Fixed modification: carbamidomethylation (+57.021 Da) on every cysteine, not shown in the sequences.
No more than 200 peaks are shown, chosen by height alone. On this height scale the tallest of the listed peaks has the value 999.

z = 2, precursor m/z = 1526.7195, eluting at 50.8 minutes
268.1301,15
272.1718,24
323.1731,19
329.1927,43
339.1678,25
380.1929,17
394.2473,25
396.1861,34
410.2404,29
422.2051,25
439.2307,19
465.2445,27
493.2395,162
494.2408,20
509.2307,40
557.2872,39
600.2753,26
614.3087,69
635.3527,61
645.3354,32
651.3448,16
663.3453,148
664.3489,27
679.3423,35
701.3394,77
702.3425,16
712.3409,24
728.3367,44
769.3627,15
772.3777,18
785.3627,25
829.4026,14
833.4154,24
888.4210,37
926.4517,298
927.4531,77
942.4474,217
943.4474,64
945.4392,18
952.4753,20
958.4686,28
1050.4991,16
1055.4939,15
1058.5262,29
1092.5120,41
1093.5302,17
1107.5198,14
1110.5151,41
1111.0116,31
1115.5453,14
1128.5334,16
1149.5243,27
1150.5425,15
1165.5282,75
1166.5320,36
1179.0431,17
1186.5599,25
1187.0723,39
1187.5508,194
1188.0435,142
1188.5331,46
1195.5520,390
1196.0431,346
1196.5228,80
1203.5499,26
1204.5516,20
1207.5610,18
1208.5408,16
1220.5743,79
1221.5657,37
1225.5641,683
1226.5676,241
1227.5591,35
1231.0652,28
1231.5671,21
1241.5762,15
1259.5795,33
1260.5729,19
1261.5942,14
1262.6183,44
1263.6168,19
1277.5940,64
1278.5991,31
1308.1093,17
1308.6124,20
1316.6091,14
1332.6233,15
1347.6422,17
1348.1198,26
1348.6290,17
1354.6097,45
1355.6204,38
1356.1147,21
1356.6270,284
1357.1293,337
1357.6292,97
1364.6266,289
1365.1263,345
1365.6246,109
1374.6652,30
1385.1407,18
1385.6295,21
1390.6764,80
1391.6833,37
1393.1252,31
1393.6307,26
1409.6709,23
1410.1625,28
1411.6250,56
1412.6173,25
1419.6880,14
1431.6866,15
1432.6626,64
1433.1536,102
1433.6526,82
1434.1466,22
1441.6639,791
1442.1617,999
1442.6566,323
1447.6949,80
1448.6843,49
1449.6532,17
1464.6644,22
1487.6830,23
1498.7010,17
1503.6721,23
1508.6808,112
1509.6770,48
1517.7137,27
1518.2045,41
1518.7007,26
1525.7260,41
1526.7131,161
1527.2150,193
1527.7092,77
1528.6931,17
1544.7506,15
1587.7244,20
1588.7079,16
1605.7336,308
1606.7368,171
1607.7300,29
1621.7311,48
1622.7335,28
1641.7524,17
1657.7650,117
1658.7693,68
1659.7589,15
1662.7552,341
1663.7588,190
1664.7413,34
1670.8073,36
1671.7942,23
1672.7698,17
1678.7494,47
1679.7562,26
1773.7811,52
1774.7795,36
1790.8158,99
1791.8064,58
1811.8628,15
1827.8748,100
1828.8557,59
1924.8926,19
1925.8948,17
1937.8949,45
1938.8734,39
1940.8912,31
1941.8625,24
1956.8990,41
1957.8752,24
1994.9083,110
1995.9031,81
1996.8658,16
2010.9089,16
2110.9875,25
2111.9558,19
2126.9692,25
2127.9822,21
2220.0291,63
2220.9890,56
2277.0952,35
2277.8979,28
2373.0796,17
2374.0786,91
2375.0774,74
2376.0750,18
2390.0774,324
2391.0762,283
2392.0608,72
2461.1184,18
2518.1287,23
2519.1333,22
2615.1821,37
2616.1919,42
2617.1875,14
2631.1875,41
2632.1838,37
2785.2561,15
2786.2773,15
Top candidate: GLP[Oxidation]GPPGAP[Oxidation]GPQGFQGPPGEP[Oxidation]GEPGASGPMGPR
Confidence: 65%
Other candidates: GLPGPP[Oxidation]GAP[Oxidation]GPQGFQGPPGEP[Oxidation]GEPGASGPMGPR (10%)
Precursor neutral mass: 3051.424 Da
Annotation (first sequence): 268.1301 is internal P[Oxidation]GP | 272.1718 is y2 | 323.1731 is b4-H2O | 329.1927 is y3 | 339.1678 is internal PGAP[Oxidation] | 380.1929 is internal QGPP | 396.1861 is internal P[Oxidation]GPQ | 422.2051 is internal P[Oxidation]GPPG | 493.2395 is internal P[Oxidation]GPPGA | 494.2408 is internal P[Oxidation]GPPGA isotope | 557.2872 is y5 | 600.2753 is internal P[Oxidation]GPQGF | 614.3087 is y6 | 635.3527 is a8 | 645.3354 is b8-H2O | 663.3453 is b8 | 664.3489 is b8 isotope | 701.3394 is y7 | 702.3425 is y7 isotope | 772.3777 is y8 | 829.4026 is y9 | 833.4154 is b10 | 926.4517 is y10 | 927.4531 is y10 isotope | 1055.4939 is y11 | 1058.5262 is b12 | 1110.5151 is y23++ | 1111.0116 is y23++ isotope | 1115.5453 is b13 | 1195.5520 is y25++ | 1207.5610 is y13-H2O | 1208.5408 is y13-NH3 | 1225.5641 is y13 | 1226.5676 is y13 isotope | 1231.0652 is y26++ | 1231.5671 is y26++ isotope | 1259.5795 is y27++ | 1262.6183 is b14 | 1263.6168 is b14 isotope | 1308.1093 is y28++ | 1308.6124 is y28++ isotope | 1348.1198 is y29-NH3++ | 1348.6290 is y29-NH3++ isotope | 1354.6097 is y14 | 1355.6204 is y14 isotope | 1356.6270 is y29++ | 1357.1293 is y29++ isotope | 1357.6292 is y29++ 2nd isotope | 1385.1407 is y30++ | 1390.6764 is b15 | 1391.6833 is b15 isotope | 1411.6250 is y15 | 1412.6173 is y15 isotope | 1432.6626 is y31-H2O++ | 1433.1536 is y31-H2O++ isotope | 1433.6526 is y31-H2O++ 2nd isotope | 1434.1466 is y31-H2O++ 3rd isotope | 1441.6639 is y31++ | 1442.1617 is y31++ isotope | 1442.6566 is y31++ 2nd isotope | 1447.6949 is b16 | 1508.6808 is y16 | 1509.6770 is y16 isotope | 1517.7137 is p-H2O++ | 1518.2045 is p-H2O++ isotope | 1518.7007 is p-H2O++ 2nd isotope | 1526.7131 is p++ | 1527.2150 is p++ isotope | 1527.7092 is p++ 2nd isotope | 1544.7506 is b17 | 1587.7244 is y17-H2O | 1588.7079 is y17-NH3 | 1605.7336 is y17 | 1606.7368 is y17 isotope | 1607.7300 is y17 2nd isotope | 1662.7552 is y18 | 1663.7588 is y18 isotope | 1773.7811 is y19-NH3 | 1774.7795 is y19-NH3 isotope | 1790.8158 is y19 | 1791.8064 is y19 isotope | 1827.8748 is b20 | 1937.8949 is y20 | 1994.9083 is y21 | 1995.9031 is y21 isotope | 2126.9692 is b23 | 2127.9822 is b23 isotope | 2220.0291 is y23 | 2373.0796 is y25-NH3 | 2390.0774 is y25 | 2391.0762 is y25 isotope | 2392.0608 is y25 2nd isotope | 2461.1184 is y26 | 2518.1287 is y27 | 2519.1333 is y27 isotope | 2615.1821 is y28 | 2616.1919 is y28 isotope | 2617.1875 is y28 2nd isotope

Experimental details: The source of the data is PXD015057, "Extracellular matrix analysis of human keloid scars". The sample comes from Homo sapiens. Sample details: material: dermis (de-epithelialized skin); extract: 4 M guanidine hydrochloride (integral ECM fraction). Digestion: trypsin. Instrument for these spectra: Q Exactive.